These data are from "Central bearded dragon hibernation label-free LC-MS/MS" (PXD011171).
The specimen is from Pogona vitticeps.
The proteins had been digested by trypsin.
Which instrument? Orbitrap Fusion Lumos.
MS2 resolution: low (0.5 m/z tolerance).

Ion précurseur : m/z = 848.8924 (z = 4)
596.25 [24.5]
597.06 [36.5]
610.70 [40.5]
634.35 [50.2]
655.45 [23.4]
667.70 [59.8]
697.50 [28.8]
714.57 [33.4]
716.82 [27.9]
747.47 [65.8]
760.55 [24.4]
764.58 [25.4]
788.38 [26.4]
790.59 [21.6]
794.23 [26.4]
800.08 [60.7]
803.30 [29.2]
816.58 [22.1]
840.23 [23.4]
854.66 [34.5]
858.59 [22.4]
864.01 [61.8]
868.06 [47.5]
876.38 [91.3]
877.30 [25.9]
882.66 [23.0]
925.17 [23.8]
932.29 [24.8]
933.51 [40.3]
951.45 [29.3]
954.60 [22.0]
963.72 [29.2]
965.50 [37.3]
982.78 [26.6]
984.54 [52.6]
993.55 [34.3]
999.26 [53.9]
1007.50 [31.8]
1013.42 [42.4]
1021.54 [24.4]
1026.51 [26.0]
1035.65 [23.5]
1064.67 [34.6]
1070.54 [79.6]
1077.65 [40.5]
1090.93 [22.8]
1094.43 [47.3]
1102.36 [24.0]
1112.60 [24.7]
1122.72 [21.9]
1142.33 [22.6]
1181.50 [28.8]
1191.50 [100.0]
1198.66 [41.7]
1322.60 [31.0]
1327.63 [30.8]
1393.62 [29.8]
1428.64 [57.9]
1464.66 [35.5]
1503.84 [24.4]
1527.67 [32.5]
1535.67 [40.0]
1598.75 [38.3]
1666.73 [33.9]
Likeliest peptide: LAEQAERYDDMAAAMKAVTEQGHELSNEER (99%)
Mods: none
Formula: C139H222N42O53S2
Theoretical neutral mass: 3391.5409 Da
Mass error: -0.1 ppm
Explained intensity: 54%
Bond coverage: 17 of 29
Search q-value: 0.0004
Protein: 14-3-3 protein beta/alpha (YWHAB, A0A6J0TBJ5)
Protein's organism: Pogona vitticeps
Observed mass: 3391.540 Da
Residues whose order the peaks leave open: L1-Q4, A5-D10, S26-R30
Fragment assignments:
596.25 [24.5] [b10^2]
597.06 [36.5] [?]
610.70 [40.5] [?]
634.35 [50.2] [y5]
655.45 [23.4] [?]
667.70 [59.8] [y18^3]
697.50 [28.8] [b12^2]
714.57 [33.4] [?]
716.82 [27.9] [?]
747.47 [65.8] [y6]
760.55 [24.4] [?]
764.58 [25.4] [y13^2]
788.38 [26.4] [?]
790.59 [21.6] [?]
794.23 [26.4] [b22^3]
800.08 [60.7] [y14^2]
803.30 [29.2] [?]
816.58 [22.1] [?]
840.23 [23.4] [?]
854.66 [34.5] [?]
858.59 [22.4] [?]
864.01 [61.8] [y15^2]
868.06 [47.5] [?]
876.38 [91.3] [y7]
877.30 [25.9] [y7+i]
882.66 [23.0] [?]
925.17 [23.8] [?]
932.29 [24.8] [?]
933.51 [40.3] [b17^2]
951.45 [29.3] [?]
954.60 [22.0] [?]
963.72 [29.2] [?]
965.50 [37.3] [?]
982.78 [26.6] [b18^2]
984.54 [52.6] [y26^3]
993.55 [34.3] [?]
999.26 [53.9] [?]
1007.50 [31.8] [?]
1013.42 [42.4] [y8]
1021.54 [24.4] [?]
1026.51 [26.0] [?]
1035.65 [23.5] [?]
1064.67 [34.6] [?]
1070.54 [79.6] [y9]
1077.65 [40.5] [?]
1090.93 [22.8] [?]
1094.43 [47.3] [?]
1102.36 [24.0] [?]
1112.60 [24.7] [?]
1122.72 [21.9] [?]
1142.33 [22.6] [?]
1181.50 [28.8] [y10-NH3 or b22-H2O^2]
1191.50 [100.0] [b10]
1198.66 [41.7] [y10]
1322.60 [31.0] [b11]
1327.63 [30.8] [y11]
1393.62 [29.8] [b12]
1428.64 [57.9] [y12]
1464.66 [35.5] [b13]
1503.84 [24.4] [?]
1527.67 [32.5] [y13]
1535.67 [40.0] [b14]
1598.75 [38.3] [y14]
1666.73 [33.9] [b15]